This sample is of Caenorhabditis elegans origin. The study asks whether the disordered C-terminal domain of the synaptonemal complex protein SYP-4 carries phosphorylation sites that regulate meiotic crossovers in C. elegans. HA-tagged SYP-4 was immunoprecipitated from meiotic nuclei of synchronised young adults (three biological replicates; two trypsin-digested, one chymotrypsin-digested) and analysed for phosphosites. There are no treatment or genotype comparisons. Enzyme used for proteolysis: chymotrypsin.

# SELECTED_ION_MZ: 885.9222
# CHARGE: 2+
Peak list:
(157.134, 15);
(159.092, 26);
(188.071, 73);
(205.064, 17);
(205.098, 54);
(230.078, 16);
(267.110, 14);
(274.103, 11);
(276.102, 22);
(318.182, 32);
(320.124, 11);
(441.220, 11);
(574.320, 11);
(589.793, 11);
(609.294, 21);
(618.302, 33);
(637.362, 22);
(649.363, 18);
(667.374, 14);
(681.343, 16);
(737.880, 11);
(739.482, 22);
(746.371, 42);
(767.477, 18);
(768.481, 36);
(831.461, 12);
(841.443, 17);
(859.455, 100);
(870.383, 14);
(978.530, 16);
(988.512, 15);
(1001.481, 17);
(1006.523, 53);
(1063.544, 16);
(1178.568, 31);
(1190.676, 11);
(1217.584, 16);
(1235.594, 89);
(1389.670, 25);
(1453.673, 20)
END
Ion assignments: 205.098 (y1 +W), 318.182 (y2 +I), 574.320 (b6), 746.371 (b8 +GD), 859.455 (b9 +L), 1006.523 (b10 +F), 1063.544 (b11 +G), 1178.568 (b12 +D), 589.793 (b12²⁺), 1235.594 (b13 +G), 618.302 (b13²⁺), 1453.673 (b15 +M(ox)A), 841.443 (b9-H2O), 988.512 (b10-H2O), 1217.584 (b13-H2O), 609.294 (b13-H2O²⁺), 1389.670 (b15-CH4SO), 831.461 (a9), 978.530 (a10), 205.064 (int. GM(ox)), 230.078 (int. GDG), 274.103 (int. TGD), 276.102 (int. GM(ox)A), 320.124 (int. FGD), 159.092 (imm. W)
Leading candidate: KVTGSTGDLFGDGM(ox)AIW [99%]
Mods: oxidation on M14 | Molecular formula: C78H119N19O26S | Monoisotopic mass: 1769.8294 Da | Matched intensity: 70% | Backbone bonds with an ion: 9 of 16 | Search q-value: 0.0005 | From protein: L-type lectin-like domain-containing protein (ile-2, Q22170) | Species: Caenorhabditis elegans | Measured neutral mass: 1769.830 Da | Stretches of unproven order: K1-T6, G7-D8, M14-A15